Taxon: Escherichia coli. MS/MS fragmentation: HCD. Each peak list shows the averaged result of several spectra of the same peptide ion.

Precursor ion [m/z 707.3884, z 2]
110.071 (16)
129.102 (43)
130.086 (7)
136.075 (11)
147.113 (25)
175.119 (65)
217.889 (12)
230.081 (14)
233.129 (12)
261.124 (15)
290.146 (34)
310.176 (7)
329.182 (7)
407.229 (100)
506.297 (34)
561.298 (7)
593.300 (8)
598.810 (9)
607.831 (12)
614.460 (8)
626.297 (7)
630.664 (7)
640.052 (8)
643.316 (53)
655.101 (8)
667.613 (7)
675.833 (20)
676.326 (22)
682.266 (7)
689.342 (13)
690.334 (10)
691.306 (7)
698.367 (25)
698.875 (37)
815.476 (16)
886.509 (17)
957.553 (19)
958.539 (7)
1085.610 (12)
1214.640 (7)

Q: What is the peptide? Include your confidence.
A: KAEQAAAEQALK(fo)K (prob. 95%)

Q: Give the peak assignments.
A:
129.102 → y1-H2O
130.086 → y1-NH3
147.113 → y1
329.182 → b3
598.810 → y11-H2O++
607.831 → y11++
698.367 → p-H2O++
698.875 → p-NH3++
815.476 → y7
886.509 → y8
957.553 → y9
1085.610 → y10
1214.640 → y11